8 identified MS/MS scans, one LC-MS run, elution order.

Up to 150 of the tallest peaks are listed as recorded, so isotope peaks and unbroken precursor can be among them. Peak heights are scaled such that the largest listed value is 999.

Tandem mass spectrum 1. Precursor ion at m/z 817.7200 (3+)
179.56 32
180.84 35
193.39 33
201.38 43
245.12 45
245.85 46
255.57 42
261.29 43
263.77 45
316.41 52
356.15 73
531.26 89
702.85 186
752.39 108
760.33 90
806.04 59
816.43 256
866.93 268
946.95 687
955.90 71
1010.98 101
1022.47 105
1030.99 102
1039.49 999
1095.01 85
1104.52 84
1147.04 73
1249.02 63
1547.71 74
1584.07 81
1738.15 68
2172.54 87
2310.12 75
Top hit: TGSQGQC(cam)TQVRVEFINDQNNR
Match confidence: 90%
Matched intensity: 67%
Bonds covered: 9 of 20
Measured neutral mass: 2450.138 Da
Residues the ladder does not order: T1-G2, S3-Q4, T8-Q9, R11-I15, N16-D17, Q18-R21
Fragment ions: 531.26 (y4) | 760.33 (y6 +ND) | 702.85 (y11++) | 752.39 (y12++ +V) | 866.93 (y14++ +TQ) | 946.95 (y15++ +C(cam)) | 1010.98 (y16++ +Q) | 1039.49 (y17++ +G) | 1147.04 (y19++ +SQ) | 1030.99 (y17-NH3++) | 1095.01 (y18-NH3++) | 356.15 (b4-H2O)

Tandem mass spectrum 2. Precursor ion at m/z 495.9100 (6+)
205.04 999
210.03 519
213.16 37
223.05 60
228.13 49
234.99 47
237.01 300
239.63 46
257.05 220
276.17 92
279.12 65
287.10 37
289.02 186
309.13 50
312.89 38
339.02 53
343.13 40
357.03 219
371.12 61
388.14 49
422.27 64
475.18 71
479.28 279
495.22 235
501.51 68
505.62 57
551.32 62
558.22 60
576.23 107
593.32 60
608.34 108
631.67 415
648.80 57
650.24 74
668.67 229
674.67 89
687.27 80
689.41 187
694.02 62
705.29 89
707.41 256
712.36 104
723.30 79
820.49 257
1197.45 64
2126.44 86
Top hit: STNGDTFLGGEDFDHALVHHLVGEFKK
Match confidence: 90%
Matched intensity: 29%
Bonds covered: 12 of 26
Measured neutral mass: 2969.416 Da
Residues the ladder does not order: S1-D5, G9-D14, A16-H19, F25-K27
Fragment ions: 422.27 (y3 +FKK) | 551.32 (y4 +E) | 608.34 (y5 +G) | 707.41 (y6 +V) | 820.49 (y7 +L) | 479.28 (y8++ +H) | 689.41 (y12++) | 505.62 (y13+++ +H) | 712.36 (y19+++) | 475.18 (b5) | 576.23 (b6 +T) | 723.30 (b7 +F) | 558.22 (b6-H2O) | 705.29 (b7-H2O) | 228.13 (internal LGG) | 388.14 (internal TNGD)

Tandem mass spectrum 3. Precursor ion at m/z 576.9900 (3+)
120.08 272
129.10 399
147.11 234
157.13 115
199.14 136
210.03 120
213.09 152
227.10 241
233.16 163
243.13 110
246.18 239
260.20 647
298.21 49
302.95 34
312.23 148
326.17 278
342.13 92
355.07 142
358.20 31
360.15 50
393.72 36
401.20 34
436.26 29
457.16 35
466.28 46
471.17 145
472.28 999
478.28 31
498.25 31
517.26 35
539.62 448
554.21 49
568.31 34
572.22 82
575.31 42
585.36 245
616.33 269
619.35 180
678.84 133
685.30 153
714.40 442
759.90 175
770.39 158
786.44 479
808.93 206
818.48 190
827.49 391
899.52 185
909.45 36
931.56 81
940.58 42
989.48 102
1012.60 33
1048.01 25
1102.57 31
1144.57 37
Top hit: LPDEETLLAKFPDLK
Match confidence: 90%
Matched intensity: 43%
Bonds covered: 9 of 14
Measured neutral mass: 1727.948 Da
Residues the ladder does not order: L1-P2, E4-T6, A9-K10, P12-D13
Fragment ions: 147.11 (y1 +K) | 260.20 (y2 +L) | 472.28 (y4 +PD) | 619.35 (y5 +F) | 818.48 (y7 +AK) | 931.56 (y8 +L) | 466.28 (y8++) | 759.90 (y13++) | 326.17 (b3 +LPD) | 685.30 (b6 +EET) | 129.10 (y1-H2O) | 298.21 (internal LLA) | 342.13 (internal PDE) | 471.17 (internal PDEE) | 572.22 (internal PDEET) | 120.08 (imm. F)
Apparently also in the isolation window: SKVDSVVAILEIPEVK, 3+, precursor 576.00. Ions: 246.18 (y2) | 517.26 (b5) | 585.36 (y5) | 616.33 (b6) | 714.40 (y6) | 786.44 (b8) | 827.49 (y7) | 899.52 (b9)

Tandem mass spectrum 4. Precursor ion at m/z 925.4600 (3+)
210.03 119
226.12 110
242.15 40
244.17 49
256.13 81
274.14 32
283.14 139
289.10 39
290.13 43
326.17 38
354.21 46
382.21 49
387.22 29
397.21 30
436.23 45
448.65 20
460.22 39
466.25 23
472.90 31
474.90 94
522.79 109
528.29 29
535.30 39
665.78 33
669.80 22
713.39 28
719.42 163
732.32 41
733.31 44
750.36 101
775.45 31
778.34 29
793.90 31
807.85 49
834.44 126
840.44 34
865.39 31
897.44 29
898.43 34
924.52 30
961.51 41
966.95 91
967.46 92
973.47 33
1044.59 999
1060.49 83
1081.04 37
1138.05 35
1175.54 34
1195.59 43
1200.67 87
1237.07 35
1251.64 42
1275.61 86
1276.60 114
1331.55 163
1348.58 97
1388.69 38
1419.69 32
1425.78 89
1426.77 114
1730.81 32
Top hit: QC(cam)PNIHPDWEAPQGVPIDAIVFGGR with an M+1 precursor
Match confidence: 90%
Matched intensity: 56%
Bonds covered: 9 of 24
Measured neutral mass: 2773.358 Da (M+1 peak)
Residues the ladder does not order: Q1-C2, P3-I5, H6-A11, P12-Q13, G14-V15, P16-I17, A19-I20, F22-R25
Fragment ions: 436.23 (y4) | 535.30 (y5 +V) | 719.42 (y7 +AI) | 834.44 (y8 +D) | 1044.59 (y10 +PI) | 522.79 (y10++) | 1200.67 (y12 +GV) | 1425.78 (y14 +PQ) | 713.39 (y14++) | 1081.04 (y20++) | 289.10 (b2 +QC(cam)) | 1348.58 (b11) | 865.39 (b15++) | 732.32 (b6-H2O) | 733.31 (b6-NH3) | 1331.55 (b11-NH3) | 665.78 (b11-H2O++) | 778.34 (b13-H2O++) | 226.12 (internal PQ) | 283.14 (internal PQG) | 326.17 (internal PID) | 382.21 (internal PQGV) | 397.21 (internal PIDA)

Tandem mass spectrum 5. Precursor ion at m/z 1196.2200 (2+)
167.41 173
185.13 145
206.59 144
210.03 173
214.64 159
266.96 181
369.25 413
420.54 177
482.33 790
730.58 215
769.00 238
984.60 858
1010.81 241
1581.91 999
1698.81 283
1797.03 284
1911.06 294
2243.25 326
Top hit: ALIAIITNPVNSTVPIASEVLKK
Match confidence: 90%
Matched intensity: 57%
Bonds covered: 6 of 22
Measured neutral mass: 2390.425 Da
Residues the ladder does not order: A1-L2, I3-A4, T7-N8, P9-V14, P15-K23
Fragment ions: 984.60 (y9) | 1581.91 (y15) | 1797.03 (y17 +TN) | 185.13 (b2 +AL) | 369.25 (b4 +IA) | 482.33 (b5 +I)

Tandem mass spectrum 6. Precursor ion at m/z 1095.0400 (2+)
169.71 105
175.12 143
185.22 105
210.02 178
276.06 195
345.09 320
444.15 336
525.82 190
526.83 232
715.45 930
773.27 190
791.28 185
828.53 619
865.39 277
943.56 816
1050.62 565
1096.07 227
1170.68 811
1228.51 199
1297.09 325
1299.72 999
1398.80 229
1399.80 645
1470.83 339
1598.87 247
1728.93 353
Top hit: DC(cam)SVEEAVENIDIGGVTLLR
Match confidence: 90%
Matched intensity: 64%
Bonds covered: 9 of 19
Measured neutral mass: 2188.065 Da
Residues the ladder does not order: D1-C2, S3-E5, E6-A7, N10-I11, G14-L19
Fragment ions: 175.12 (y1 +R) | 715.45 (y7) | 828.53 (y8 +I) | 943.56 (y9 +D) | 1170.68 (y11 +NI) | 1299.72 (y12 +E) | 1398.80 (y13 +V) | 1598.87 (y15 +EA) | 276.06 (b2 +DC(cam)) | 791.28 (b7) | 345.09 (b3-H2O) | 444.15 (b4-H2O) | 773.27 (b7-H2O) | 1228.51 (b11-H2O)

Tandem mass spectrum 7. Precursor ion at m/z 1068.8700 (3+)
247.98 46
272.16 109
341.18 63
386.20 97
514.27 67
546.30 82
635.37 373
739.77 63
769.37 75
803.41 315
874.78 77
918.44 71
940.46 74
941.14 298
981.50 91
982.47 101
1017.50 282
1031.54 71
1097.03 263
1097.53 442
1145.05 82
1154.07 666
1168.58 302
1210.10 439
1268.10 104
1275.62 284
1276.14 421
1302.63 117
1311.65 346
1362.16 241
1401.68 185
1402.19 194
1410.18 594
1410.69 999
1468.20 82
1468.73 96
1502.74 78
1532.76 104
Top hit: SIANPTAMILC(cam)AANMLNHLHLDAWGNSLR
Match confidence: 90%
Matched intensity: 58%
Bonds covered: 13 of 28
Measured neutral mass: 3203.588 Da
Residues the ladder does not order: S1-I2, P5-A7, C11-A12, A13-L16, N17-L19, A23-W24, G25-R29
Fragment ions: 546.30 (y5) | 803.41 (y7 +AW) | 918.44 (y8 +D) | 1031.54 (y9 +L) | 1168.58 (y10 +H) | 1532.76 (y13 +NHL) | 981.50 (y17++) | 1097.03 (y19++ +C(cam)A) | 1210.10 (y21++ +IL) | 1275.62 (y22++ +M) | 1410.18 (y25++ +PTA) | 1502.74 (y27++ +AN) | 272.16 (b3 +SIA) | 386.20 (b4 +N) | 1401.68 (y12-NH3) | 1145.05 (y20-NH3++) | 1302.63 (y23-NH3++) | 769.37 (b8-NH3) | 514.27 (internal PTAMI) | 1097.53 (y19++ isotope) | 1410.69 (y25++ isotope)

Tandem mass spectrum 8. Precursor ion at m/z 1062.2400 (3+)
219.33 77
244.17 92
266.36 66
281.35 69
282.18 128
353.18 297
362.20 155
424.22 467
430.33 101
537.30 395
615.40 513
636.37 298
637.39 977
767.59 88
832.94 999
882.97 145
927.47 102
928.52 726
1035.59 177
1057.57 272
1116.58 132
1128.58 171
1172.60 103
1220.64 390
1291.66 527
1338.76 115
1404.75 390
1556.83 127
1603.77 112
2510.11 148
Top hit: QLQAIVDKGVSWENIVIAYEPVWAIGTGK
Match confidence: 90%
Matched intensity: 63%
Bonds covered: 7 of 28
Measured neutral mass: 3183.698 Da
Residues the ladder does not order: Q1-G9, V10-V16, P21-I25, G26-K29
Fragment ions: 362.20 (y4) | 928.52 (y9) | 1057.57 (y10 +E) | 1220.64 (y11 +Y) | 1291.66 (y12 +A) | 1404.75 (y13 +I) | 1116.58 (y20++) | 353.18 (b3-NH3) | 424.22 (b4-NH3) | 537.30 (b5-NH3) | 636.37 (b6-NH3) | 1035.59 (b10-NH3) | 832.94 (b15-NH3++)

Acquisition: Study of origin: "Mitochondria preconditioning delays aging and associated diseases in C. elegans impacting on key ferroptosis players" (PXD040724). Sample origin: Caenorhabditis elegans. About 4000 worms per sample lysed with a TissueLyser II, in-solution tryptic digestion, micro-SPE clean-up, LC-MS/MS on a Q Exactive. Sample details: material: whole worms; extract: tryptic digest of worm lysate. The proteins had been digested by trypsin. The mass spectrometer was Q Exactive.